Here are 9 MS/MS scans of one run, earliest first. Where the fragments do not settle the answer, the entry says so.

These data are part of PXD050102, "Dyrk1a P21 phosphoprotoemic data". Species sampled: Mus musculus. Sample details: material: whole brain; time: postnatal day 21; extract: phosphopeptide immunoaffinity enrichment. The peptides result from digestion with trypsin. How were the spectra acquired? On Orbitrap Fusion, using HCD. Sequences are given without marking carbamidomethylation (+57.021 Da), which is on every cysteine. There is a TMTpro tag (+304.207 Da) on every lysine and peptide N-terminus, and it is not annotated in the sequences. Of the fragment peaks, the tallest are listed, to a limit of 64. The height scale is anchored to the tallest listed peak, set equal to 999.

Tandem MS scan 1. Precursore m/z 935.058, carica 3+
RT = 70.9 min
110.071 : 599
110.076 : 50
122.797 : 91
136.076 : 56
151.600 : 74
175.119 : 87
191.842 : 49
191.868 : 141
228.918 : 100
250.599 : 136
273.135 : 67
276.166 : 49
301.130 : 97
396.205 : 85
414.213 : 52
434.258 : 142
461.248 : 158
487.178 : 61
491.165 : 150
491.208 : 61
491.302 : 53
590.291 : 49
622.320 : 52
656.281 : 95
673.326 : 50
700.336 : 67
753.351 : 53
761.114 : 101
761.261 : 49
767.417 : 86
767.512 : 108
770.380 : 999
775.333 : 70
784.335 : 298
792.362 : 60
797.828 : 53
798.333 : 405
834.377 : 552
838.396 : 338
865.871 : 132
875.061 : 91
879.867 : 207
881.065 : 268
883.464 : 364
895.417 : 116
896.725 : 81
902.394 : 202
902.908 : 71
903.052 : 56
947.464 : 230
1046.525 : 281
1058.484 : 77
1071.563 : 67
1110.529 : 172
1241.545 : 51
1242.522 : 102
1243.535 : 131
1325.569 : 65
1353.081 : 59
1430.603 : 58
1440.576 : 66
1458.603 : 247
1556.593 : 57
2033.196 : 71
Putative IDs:
1. EMGTDGYS[Phospho]DSEHYLPM[Oxidation]EGQTR: 55%
2. EMGTDGYSDS[Phospho]EHYLPM[Oxidation]EGQTR: 40%
Observed mass: 2802.152 Da
Assignments, assuming the first:
110.071 : 599 Imm-H
110.076 : 50 ?
122.797 : 91 ?
136.076 : 56 Imm-Y
151.600 : 74 ?
175.119 : 87 y1
191.842 : 49 ?
191.868 : 141 ?
228.918 : 100 ?
250.599 : 136 ?
273.135 : 67 int. HY-CO
276.166 : 49 y2
301.130 : 97 int. HY
396.205 : 85 ?
414.213 : 52 int. HYL
434.258 : 142 b1
461.248 : 158 y4
487.178 : 61 ?
491.165 : 150 ?
491.208 : 61 ?
491.302 : 53 ?
590.291 : 49 y5
622.320 : 52 b3
656.281 : 95 ?
673.326 : 50 y6-CH4SO
700.336 : 67 ?
753.351 : 53 ?
761.114 : 101 ?
761.261 : 49 ?
767.417 : 86 ?
767.512 : 108 ?
770.380 : 999 y7-CH4SO
775.333 : 70 ?
784.335 : 298 ?
792.362 : 60 ?
797.828 : 53 ?
798.333 : 405 b12-H3PO4 2+
834.377 : 552 y7
838.396 : 338 b5
865.871 : 132 ?
875.061 : 91 ?
879.867 : 207 b13-H3PO4 2+
881.065 : 268 ?
883.464 : 364 y8-CH4SO
895.417 : 116 b6
896.725 : 81 ?
902.394 : 202 parent-H3PO4 3+
902.908 : 71 ?
903.052 : 56 ?
947.464 : 230 y8
1046.525 : 281 y9-CH4SO
1058.484 : 77 b7
1071.563 : 67 ?
1110.529 : 172 y9
1241.545 : 51 ?
1242.522 : 102 b9-H3PO4
1243.535 : 131 b9-H3PO4 M+1
1325.569 : 65 ?
1353.081 : 59 ?
1430.603 : 58 ?
1440.576 : 66 ?
1458.603 : 247 b11-H3PO4
1556.593 : 57 b11
2033.196 : 71 ?

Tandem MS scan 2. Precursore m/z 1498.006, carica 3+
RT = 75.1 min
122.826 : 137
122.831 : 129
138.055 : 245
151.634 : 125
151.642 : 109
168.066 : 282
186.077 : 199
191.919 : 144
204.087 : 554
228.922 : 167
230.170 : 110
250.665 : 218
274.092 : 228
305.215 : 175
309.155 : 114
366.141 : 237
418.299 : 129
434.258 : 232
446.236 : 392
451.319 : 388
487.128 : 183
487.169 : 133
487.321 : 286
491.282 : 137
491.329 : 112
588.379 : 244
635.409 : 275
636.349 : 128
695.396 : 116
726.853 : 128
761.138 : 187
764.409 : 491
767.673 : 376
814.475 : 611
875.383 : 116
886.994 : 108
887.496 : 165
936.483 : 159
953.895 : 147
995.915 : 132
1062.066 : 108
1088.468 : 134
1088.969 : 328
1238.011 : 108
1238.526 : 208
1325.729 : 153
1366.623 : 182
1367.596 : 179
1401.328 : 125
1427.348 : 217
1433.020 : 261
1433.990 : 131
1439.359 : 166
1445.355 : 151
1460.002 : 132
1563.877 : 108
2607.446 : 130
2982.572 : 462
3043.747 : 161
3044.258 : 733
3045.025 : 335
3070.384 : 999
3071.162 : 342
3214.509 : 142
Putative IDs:
1. ETTQPETCDGHGCETVS[Phospho]PSNSATPVSLGVQS[Phospho]PEHK: 50%
2. ETTQPETCDGHGCET[Phospho]VSPSNSATPVSLGVQS[Phospho]PEHK: 10%
3. ETTQPETCDGHGCETVSPSNSAT[Phospho]PVSLGVQS[Phospho]PEHK: 10%
4. ETTQPETCDGHGCETVSPS[Phospho]NSATPVSLGVQS[Phospho]PEHK: 5%
Observed mass: 4490.996 Da
Assignments, assuming the first:
122.826 : 137 ?
122.831 : 129 ?
138.055 : 245 ?
151.634 : 125 ?
151.642 : 109 ?
168.066 : 282 ?
186.077 : 199 ?
191.919 : 144 ?
204.087 : 554 ?
228.922 : 167 ?
230.170 : 110 ?
250.665 : 218 ?
274.092 : 228 ?
305.215 : 175 cleaved tag
309.155 : 114 ?
366.141 : 237 ?
418.299 : 129 ?
434.258 : 232 b1
446.236 : 392 ?
451.319 : 388 y1
487.128 : 183 ?
487.169 : 133 ?
487.321 : 286 ?
491.282 : 137 ?
491.329 : 112 ?
588.379 : 244 y2
635.409 : 275 ?
636.349 : 128 b3
695.396 : 116 ?
726.853 : 128 ?
761.138 : 187 ?
764.409 : 491 b4
767.673 : 376 ?
814.475 : 611 y4
875.383 : 116 ?
886.994 : 108 ?
887.496 : 165 ?
936.483 : 159 ?
953.895 : 147 b14 2+
995.915 : 132 b15-NH3 2+
1062.066 : 108 ?
1088.468 : 134 b17-H3PO4 2+
1088.969 : 328 b17-H3PO4 2+ M+1
1238.011 : 108 ?
1238.526 : 208 ?
1325.729 : 153 ?
1366.623 : 182 b9
1367.596 : 179 ?
1401.328 : 125 ?
1427.348 : 217 ?
1433.020 : 261 ?
1433.990 : 131 ?
1439.359 : 166 ?
1445.355 : 151 ?
1460.002 : 132 ?
1563.877 : 108 y12-H3PO4
2607.446 : 130 ?
2982.572 : 462 ?
3043.747 : 161 ?
3044.258 : 733 ?
3045.025 : 335 ?
3070.384 : 999 ?
3071.162 : 342 ?
3214.509 : 142 ?

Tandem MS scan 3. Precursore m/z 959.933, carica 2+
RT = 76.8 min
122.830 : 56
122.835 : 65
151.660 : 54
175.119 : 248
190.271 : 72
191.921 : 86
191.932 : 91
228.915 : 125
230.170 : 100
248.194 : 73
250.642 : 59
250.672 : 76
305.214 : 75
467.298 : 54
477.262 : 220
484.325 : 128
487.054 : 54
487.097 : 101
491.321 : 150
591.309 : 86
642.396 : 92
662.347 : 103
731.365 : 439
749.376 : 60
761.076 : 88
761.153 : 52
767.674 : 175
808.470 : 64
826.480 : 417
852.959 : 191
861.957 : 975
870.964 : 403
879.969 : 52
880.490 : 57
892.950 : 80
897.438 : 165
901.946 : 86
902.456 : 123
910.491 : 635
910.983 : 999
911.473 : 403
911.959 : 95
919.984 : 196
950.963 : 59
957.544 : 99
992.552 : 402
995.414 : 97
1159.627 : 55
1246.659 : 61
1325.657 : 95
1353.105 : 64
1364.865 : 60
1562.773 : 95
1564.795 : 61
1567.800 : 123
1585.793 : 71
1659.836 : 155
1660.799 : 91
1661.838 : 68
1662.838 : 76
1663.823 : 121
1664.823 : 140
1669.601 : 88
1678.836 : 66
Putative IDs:
1. GDNAS[Phospho]PS[Phospho]PSGTPLVR: 99%
Elemental formula: C68[13C]7H126N20[15N]2O32P2
Intensity explained: 24%
Observed mass: 1917.851 Da
Assignments:
122.830 : 56 ?
122.835 : 65 ?
151.660 : 54 ?
175.119 : 248 y1
190.271 : 72 ?
191.921 : 86 ?
191.932 : 91 ?
228.915 : 125 ?
230.170 : 100 ?
248.194 : 73 ?
250.642 : 59 ?
250.672 : 76 ?
305.214 : 75 cleaved tag
467.298 : 54 y4-NH3
477.262 : 220 b2
484.325 : 128 y4
487.054 : 54 ?
487.097 : 101 ?
491.321 : 150 ?
591.309 : 86 b3
642.396 : 92 y6
662.347 : 103 b4
731.365 : 439 b5-H3PO4
749.376 : 60 ?
761.076 : 88 ?
761.153 : 52 ?
767.674 : 175 ?
808.470 : 64 y8-H2O
826.480 : 417 y8
852.959 : 191 ?
861.957 : 975 ?
870.964 : 403 ?
879.969 : 52 ?
880.490 : 57 ?
892.950 : 80 ?
897.438 : 165 ?
901.946 : 86 ?
902.456 : 123 ?
910.491 : 635 ?
910.983 : 999 ?
911.473 : 403 ?
911.959 : 95 ?
919.984 : 196 ?
950.963 : 59 ?
957.544 : 99 ?
992.552 : 402 y10-H3PO4
995.414 : 97 b7-H3PO4
1159.627 : 55 ?
1246.659 : 61 ?
1325.657 : 95 ?
1353.105 : 64 ?
1364.865 : 60 ?
1562.773 : 95 ?
1564.795 : 61 ?
1567.800 : 123 ?
1585.793 : 71 ?
1659.836 : 155 ?
1660.799 : 91 ?
1661.838 : 68 ?
1662.838 : 76 ?
1663.823 : 121 ?
1664.823 : 140 ?
1669.601 : 88 ?
1678.836 : 66 ?

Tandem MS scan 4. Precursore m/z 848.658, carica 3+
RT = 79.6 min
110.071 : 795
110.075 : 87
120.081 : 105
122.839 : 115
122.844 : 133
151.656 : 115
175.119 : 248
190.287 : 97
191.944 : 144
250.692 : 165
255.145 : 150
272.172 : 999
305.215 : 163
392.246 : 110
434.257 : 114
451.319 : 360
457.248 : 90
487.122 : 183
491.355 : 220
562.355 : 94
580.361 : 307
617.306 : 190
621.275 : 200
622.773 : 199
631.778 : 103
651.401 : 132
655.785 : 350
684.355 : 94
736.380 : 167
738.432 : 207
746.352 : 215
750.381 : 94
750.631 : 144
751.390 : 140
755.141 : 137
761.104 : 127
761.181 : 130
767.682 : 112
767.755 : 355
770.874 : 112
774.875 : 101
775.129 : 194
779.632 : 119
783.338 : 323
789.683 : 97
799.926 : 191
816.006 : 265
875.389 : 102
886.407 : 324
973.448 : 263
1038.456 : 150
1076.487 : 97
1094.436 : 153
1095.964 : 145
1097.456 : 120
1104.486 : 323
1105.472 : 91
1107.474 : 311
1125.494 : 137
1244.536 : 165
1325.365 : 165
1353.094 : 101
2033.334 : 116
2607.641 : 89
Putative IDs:
1. ESYSDSMHS[Phospho]YEEFS[Phospho]EPR: 85%
2. ESYSDS[Phospho]MHSYEEFS[Phospho]EPR: 10%
Elemental formula: C96[13C]7H149N23[15N]2O44P2S
Intensity explained: 42%
Observed mass: 2542.952 Da
Assignments, assuming the first:
110.071 : 795 Imm-H
110.075 : 87 ?
120.081 : 105 Imm-F
122.839 : 115 ?
122.844 : 133 ?
151.656 : 115 ?
175.119 : 248 y1
190.287 : 97 ?
191.944 : 144 ?
250.692 : 165 ?
255.145 : 150 y2-NH3
272.172 : 999 y2
305.215 : 163 cleaved tag
392.246 : 110 ?
434.257 : 114 b1
451.319 : 360 ?
457.248 : 90 ?
487.122 : 183 ?
491.355 : 220 ?
562.355 : 94 ?
580.361 : 307 ?
617.306 : 190 y5-H3PO4
621.275 : 200 b8 2+
622.773 : 199 ?
631.778 : 103 ?
651.401 : 132 ?
655.785 : 350 b9-H3PO4 2+
684.355 : 94 b3
736.380 : 167 ?
738.432 : 207 ?
746.352 : 215 y6-H3PO4
750.381 : 94 ?
750.631 : 144 ?
751.390 : 140 ?
755.141 : 137 ?
761.104 : 127 ?
761.181 : 130 ?
767.682 : 112 ?
767.755 : 355 ?
770.874 : 112 ?
774.875 : 101 ?
775.129 : 194 ?
779.632 : 119 ?
783.338 : 323 ?
789.683 : 97 ?
799.926 : 191 ?
816.006 : 265 parent-H3PO4 3+
875.389 : 102 y7-H3PO4
886.407 : 324 b5
973.448 : 263 b6
1038.456 : 150 y8-H3PO4
1076.487 : 97 a7
1094.436 : 153 ?
1095.964 : 145 ?
1097.456 : 120 ?
1104.486 : 323 b7
1105.472 : 91 ?
1107.474 : 311 ?
1125.494 : 137 ?
1244.536 : 165 ?
1325.365 : 165 ?
1353.094 : 101 ?
2033.334 : 116 ?
2607.641 : 89 ?

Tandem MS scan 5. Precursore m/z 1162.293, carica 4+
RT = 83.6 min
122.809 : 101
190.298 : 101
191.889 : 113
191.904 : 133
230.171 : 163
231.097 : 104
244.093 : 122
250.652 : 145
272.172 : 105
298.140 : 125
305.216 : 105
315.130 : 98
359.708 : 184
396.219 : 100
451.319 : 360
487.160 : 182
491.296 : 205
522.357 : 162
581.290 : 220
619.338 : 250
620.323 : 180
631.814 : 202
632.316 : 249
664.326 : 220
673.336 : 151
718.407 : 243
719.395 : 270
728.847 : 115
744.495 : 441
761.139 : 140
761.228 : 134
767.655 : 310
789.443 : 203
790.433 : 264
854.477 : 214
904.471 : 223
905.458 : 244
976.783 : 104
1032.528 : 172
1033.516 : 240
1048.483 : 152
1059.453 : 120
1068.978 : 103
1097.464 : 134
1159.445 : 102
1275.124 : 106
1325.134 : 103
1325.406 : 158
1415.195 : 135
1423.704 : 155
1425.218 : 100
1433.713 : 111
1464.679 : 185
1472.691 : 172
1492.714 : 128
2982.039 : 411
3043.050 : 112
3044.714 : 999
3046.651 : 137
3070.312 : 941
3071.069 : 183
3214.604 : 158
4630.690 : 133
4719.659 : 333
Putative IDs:
1. QADVADQQTTELPAENGETENQS[Phospho]PAS[Phospho]EEEKEAK: 65%
2. QADVADQQTTELPAENGET[Phospho]ENQSPAS[Phospho]EEEKEAK: 5%
Observed mass: 4645.143 Da
Assignments, assuming the first:
122.809 : 101 ?
190.298 : 101 ?
191.889 : 113 ?
191.904 : 133 ?
230.171 : 163 ?
231.097 : 104 ?
244.093 : 122 ?
250.652 : 145 ?
272.172 : 105 ?
298.140 : 125 ?
305.216 : 105 cleaved tag
315.130 : 98 ?
359.708 : 184 ?
396.219 : 100 ?
451.319 : 360 y1
487.160 : 182 ?
491.296 : 205 ?
522.357 : 162 y2
581.290 : 220 ?
619.338 : 250 b3
620.323 : 180 ?
631.814 : 202 ?
632.316 : 249 ?
664.326 : 220 ?
673.336 : 151 ?
718.407 : 243 b4
719.395 : 270 ?
728.847 : 115 ?
744.495 : 441 ?
761.139 : 140 ?
761.228 : 134 ?
767.655 : 310 ?
789.443 : 203 b5
790.433 : 264 ?
854.477 : 214 y10-H3PO4 2+
904.471 : 223 b6
905.458 : 244 ?
976.783 : 104 ?
1032.528 : 172 b7
1033.516 : 240 ?
1048.483 : 152 ?
1059.453 : 120 ?
1068.978 : 103 ?
1097.464 : 134 ?
1159.445 : 102 ?
1275.124 : 106 ?
1325.134 : 103 ?
1325.406 : 158 ?
1415.195 : 135 ?
1423.704 : 155 ?
1425.218 : 100 ?
1433.713 : 111 ?
1464.679 : 185 ?
1472.691 : 172 y21-H3PO4 2+
1492.714 : 128 ?
2982.039 : 411 ?
3043.050 : 112 ?
3044.714 : 999 ?
3046.651 : 137 ?
3070.312 : 941 ?
3071.069 : 183 ?
3214.604 : 158 ?
4630.690 : 133 ?
4719.659 : 333 ?

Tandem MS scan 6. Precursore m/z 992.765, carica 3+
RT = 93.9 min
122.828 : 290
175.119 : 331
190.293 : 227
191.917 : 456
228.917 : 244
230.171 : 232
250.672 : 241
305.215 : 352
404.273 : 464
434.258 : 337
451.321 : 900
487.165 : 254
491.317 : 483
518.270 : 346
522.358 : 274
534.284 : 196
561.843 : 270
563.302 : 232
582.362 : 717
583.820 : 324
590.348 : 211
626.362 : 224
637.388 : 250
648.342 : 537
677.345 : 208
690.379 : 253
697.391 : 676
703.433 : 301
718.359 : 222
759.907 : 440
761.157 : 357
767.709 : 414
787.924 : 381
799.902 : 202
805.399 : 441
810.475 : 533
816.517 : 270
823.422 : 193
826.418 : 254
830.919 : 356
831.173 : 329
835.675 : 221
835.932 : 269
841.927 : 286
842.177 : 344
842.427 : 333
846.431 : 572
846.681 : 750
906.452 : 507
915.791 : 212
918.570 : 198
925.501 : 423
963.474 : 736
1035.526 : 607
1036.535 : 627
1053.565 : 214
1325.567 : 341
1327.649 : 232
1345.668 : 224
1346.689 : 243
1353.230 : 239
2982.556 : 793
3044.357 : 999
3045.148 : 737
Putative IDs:
1. EENQTGPTTT[Phospho]PS[Phospho]DTQDLDMK: 40%
2. EENQTGPT[Phospho]TTPS[Phospho]DTQDLDMK: 20%
3. EENQTGPTT[Phospho]TPS[Phospho]DTQDLDMK: 20%
4. EENQTGPTTT[Phospho]PSDT[Phospho]QDLDMK: 5%
Observed mass: 2975.273 Da
Assignments, assuming the first:
122.828 : 290 ?
175.119 : 331 ?
190.293 : 227 ?
191.917 : 456 ?
228.917 : 244 ?
230.171 : 232 ?
250.672 : 241 ?
305.215 : 352 cleaved tag
404.273 : 464 ?
434.258 : 337 b1
451.321 : 900 y1
487.165 : 254 ?
491.317 : 483 ?
518.270 : 346 ?
522.358 : 274 ?
534.284 : 196 ?
561.843 : 270 ?
563.302 : 232 b2
582.362 : 717 y2
583.820 : 324 ?
590.348 : 211 ?
626.362 : 224 ?
637.388 : 250 ?
648.342 : 537 ?
677.345 : 208 b3
690.379 : 253 ?
697.391 : 676 y3
703.433 : 301 ?
718.359 : 222 y10-H3PO4 2+
759.907 : 440 ?
761.157 : 357 ?
767.709 : 414 ?
787.924 : 381 ?
799.902 : 202 ?
805.399 : 441 b4
810.475 : 533 y4
816.517 : 270 ?
823.422 : 193 ?
826.418 : 254 ?
830.919 : 356 ?
831.173 : 329 ?
835.675 : 221 ?
835.932 : 269 ?
841.927 : 286 ?
842.177 : 344 ?
842.427 : 333 ?
846.431 : 572 ?
846.681 : 750 ?
906.452 : 507 b5
915.791 : 212 ?
918.570 : 198 ?
925.501 : 423 y5
963.474 : 736 b6
1035.526 : 607 ?
1036.535 : 627 y6-NH3
1053.565 : 214 y6
1325.567 : 341 ?
1327.649 : 232 ?
1345.668 : 224 b10-H3PO4
1346.689 : 243 ?
1353.230 : 239 ?
2982.556 : 793 ?
3044.357 : 999 ?
3045.148 : 737 ?

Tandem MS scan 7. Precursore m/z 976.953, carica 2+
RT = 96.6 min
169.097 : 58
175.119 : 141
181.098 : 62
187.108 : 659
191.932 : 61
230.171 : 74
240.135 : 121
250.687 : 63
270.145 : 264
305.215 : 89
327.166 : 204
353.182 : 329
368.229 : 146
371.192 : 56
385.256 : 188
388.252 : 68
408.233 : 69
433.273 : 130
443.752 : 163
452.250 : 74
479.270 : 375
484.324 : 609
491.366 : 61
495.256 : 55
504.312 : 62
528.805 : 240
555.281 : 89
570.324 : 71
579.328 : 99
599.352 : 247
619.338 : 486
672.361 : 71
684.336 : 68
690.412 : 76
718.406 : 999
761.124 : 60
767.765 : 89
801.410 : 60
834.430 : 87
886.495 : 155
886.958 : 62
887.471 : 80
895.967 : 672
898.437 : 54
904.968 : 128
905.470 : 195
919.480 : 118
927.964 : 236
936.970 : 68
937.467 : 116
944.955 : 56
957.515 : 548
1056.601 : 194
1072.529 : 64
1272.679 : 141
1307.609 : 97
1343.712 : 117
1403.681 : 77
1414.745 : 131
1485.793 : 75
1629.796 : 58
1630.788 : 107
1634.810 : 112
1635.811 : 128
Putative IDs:
1. M[Oxidation]YS[Phospho]VDGVSDDVPIR: 99%
Elemental formula: C74[13C]7H131N18[15N]2O31PS
Intensity explained: 20%
Observed mass: 1951.891 Da
Assignments:
169.097 : 58 ?
175.119 : 141 y1
181.098 : 62 ?
187.108 : 659 ?
191.932 : 61 ?
230.171 : 74 ?
240.135 : 121 ?
250.687 : 63 ?
270.145 : 264 ?
305.215 : 89 cleaved tag
327.166 : 204 ?
353.182 : 329 ?
368.229 : 146 y3-NH3
371.192 : 56 int. VDGV
385.256 : 188 y3
388.252 : 68 ?
408.233 : 69 ?
433.273 : 130 ?
443.752 : 163 ?
452.250 : 74 b1
479.270 : 375 ?
484.324 : 609 y4
491.366 : 61 ?
495.256 : 55 ?
504.312 : 62 ?
528.805 : 240 ?
555.281 : 89 ?
570.324 : 71 ?
579.328 : 99 ?
599.352 : 247 y5
619.338 : 486 ?
672.361 : 71 ?
684.336 : 68 b3-H3PO4
690.412 : 76 ?
718.406 : 999 ?
761.124 : 60 ?
767.765 : 89 ?
801.410 : 60 y7
834.430 : 87 ?
886.495 : 155 ?
886.958 : 62 ?
887.471 : 80 ?
895.967 : 672 ?
898.437 : 54 b5-H3PO4
904.968 : 128 ?
905.470 : 195 ?
919.480 : 118 ?
927.964 : 236 parent-H3PO4 2+
936.970 : 68 ?
937.467 : 116 ?
944.955 : 56 parent-CH4SO 2+
957.515 : 548 ?
1056.601 : 194 ?
1072.529 : 64 y10
1272.679 : 141 ?
1307.609 : 97 ?
1343.712 : 117 ?
1403.681 : 77 y13-H3PO4
1414.745 : 131 ?
1485.793 : 75 ?
1629.796 : 58 ?
1630.788 : 107 ?
1634.810 : 112 ?
1635.811 : 128 ?

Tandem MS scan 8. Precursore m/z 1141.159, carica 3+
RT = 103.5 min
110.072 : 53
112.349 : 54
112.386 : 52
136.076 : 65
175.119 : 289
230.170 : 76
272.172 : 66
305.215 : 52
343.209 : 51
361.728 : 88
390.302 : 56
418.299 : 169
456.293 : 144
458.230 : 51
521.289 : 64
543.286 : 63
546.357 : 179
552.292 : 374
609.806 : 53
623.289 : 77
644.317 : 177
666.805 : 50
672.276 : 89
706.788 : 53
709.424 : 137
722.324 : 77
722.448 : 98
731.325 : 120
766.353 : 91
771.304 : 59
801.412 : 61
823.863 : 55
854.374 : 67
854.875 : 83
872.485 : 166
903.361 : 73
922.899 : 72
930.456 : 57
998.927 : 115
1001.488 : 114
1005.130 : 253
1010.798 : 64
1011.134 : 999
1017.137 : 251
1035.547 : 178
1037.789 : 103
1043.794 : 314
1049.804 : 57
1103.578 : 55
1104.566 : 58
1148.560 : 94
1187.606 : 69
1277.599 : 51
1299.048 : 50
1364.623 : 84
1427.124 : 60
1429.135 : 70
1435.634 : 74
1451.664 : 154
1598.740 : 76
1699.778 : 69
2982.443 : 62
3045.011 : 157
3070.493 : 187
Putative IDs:
1. TDSTHS[Phospho]SNESEYTFSSEFAETEDIAPR: 40%
2. TDS[Phospho]THSSNESEYTFSSEFAETEDIAPR: 30%
3. TDST[Phospho]HSSNESEYTFSSEFAETEDIAPR: 25%
Observed mass: 3420.455 Da
Assignments, assuming the first:
110.072 : 53 Imm-H
112.349 : 54 ?
112.386 : 52 ?
136.076 : 65 Imm-Y
175.119 : 289 y1
230.170 : 76 ?
272.172 : 66 y2
305.215 : 52 cleaved tag
343.209 : 51 y3
361.728 : 88 ?
390.302 : 56 ?
418.299 : 169 ?
456.293 : 144 y4
458.230 : 51 b6-H3PO4 2+
521.289 : 64 b2
543.286 : 63 ?
546.357 : 179 ?
552.292 : 374 ?
609.806 : 53 ?
623.289 : 77 b9-H3PO4 2+
644.317 : 177 ?
666.805 : 50 b10-H3PO4 2+
672.276 : 89 b9 2+
706.788 : 53 b10-H2O 2+
709.424 : 137 ?
722.324 : 77 ?
722.448 : 98 ?
731.325 : 120 b11-H3PO4 2+
766.353 : 91 ?
771.304 : 59 b11-H2O 2+
801.412 : 61 y7
823.863 : 55 ?
854.374 : 67 ?
854.875 : 83 ?
872.485 : 166 ?
903.361 : 73 b13-H2O 2+
922.899 : 72 ?
930.456 : 57 y8
998.927 : 115 ?
1001.488 : 114 y9
1005.130 : 253 ?
1010.798 : 64 ?
1011.134 : 999 ?
1017.137 : 251 ?
1035.547 : 178 ?
1037.789 : 103 ?
1043.794 : 314 ?
1049.804 : 57 ?
1103.578 : 55 ?
1104.566 : 58 ?
1148.560 : 94 y10
1187.606 : 69 ?
1277.599 : 51 y11
1299.048 : 50 ?
1364.623 : 84 y12
1427.124 : 60 ?
1429.135 : 70 ?
1435.634 : 74 ?
1451.664 : 154 y13
1598.740 : 76 y14
1699.778 : 69 y15
2982.443 : 62 ?
3045.011 : 157 ?
3070.493 : 187 ?

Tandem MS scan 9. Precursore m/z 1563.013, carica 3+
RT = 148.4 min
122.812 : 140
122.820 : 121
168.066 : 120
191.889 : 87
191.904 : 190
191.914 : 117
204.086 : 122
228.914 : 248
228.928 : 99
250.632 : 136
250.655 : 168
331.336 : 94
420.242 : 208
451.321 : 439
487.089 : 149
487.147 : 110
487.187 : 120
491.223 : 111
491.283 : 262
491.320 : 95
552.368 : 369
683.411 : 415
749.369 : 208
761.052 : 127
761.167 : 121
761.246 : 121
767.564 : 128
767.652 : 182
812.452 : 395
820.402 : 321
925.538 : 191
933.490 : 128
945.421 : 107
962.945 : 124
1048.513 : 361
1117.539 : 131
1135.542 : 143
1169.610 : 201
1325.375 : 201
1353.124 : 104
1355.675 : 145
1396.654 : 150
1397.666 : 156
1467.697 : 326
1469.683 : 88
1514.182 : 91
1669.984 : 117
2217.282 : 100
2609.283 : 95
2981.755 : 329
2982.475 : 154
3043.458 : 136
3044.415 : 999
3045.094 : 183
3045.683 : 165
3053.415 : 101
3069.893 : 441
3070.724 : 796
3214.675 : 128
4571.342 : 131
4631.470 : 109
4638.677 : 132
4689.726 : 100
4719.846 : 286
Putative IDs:
1. DAEEALDSFGGAPLDNS[Phospho]ADDADADGPGDSGDGEDELEMTK: 45%
2. DAEEALDSFGGAPLDNSADDADADGPGDS[Phospho]GDGEDELEMTK: 45%
Observed mass: 4686.017 Da
Assignments, assuming the first:
122.812 : 140 ?
122.820 : 121 ?
168.066 : 120 ?
191.889 : 87 ?
191.904 : 190 ?
191.914 : 117 ?
204.086 : 122 ?
228.914 : 248 ?
228.928 : 99 ?
250.632 : 136 ?
250.655 : 168 ?
331.336 : 94 ?
420.242 : 208 b1
451.321 : 439 y1
487.089 : 149 ?
487.147 : 110 ?
487.187 : 120 ?
491.223 : 111 ?
491.283 : 262 b2
491.320 : 95 ?
552.368 : 369 y2
683.411 : 415 y3
749.369 : 208 b4
761.052 : 127 ?
761.167 : 121 ?
761.246 : 121 ?
767.564 : 128 ?
767.652 : 182 ?
812.452 : 395 y4
820.402 : 321 b5
925.538 : 191 y5
933.490 : 128 b6
945.421 : 107 ?
962.945 : 124 ?
1048.513 : 361 b7
1117.539 : 131 b8-H2O
1135.542 : 143 b8
1169.610 : 201 y7
1325.375 : 201 ?
1353.124 : 104 ?
1355.675 : 145 y9
1396.654 : 150 b11
1397.666 : 156 b11 M+1
1467.697 : 326 b12
1469.683 : 88 ?
1514.182 : 91 ?
1669.984 : 117 ?
2217.282 : 100 ?
2609.283 : 95 ?
2981.755 : 329 ?
2982.475 : 154 ?
3043.458 : 136 ?
3044.415 : 999 ?
3045.094 : 183 ?
3045.683 : 165 ?
3053.415 : 101 ?
3069.893 : 441 ?
3070.724 : 796 ?
3214.675 : 128 ?
4571.342 : 131 ?
4631.470 : 109 ?
4638.677 : 132 ?
4689.726 : 100 ?
4719.846 : 286 ?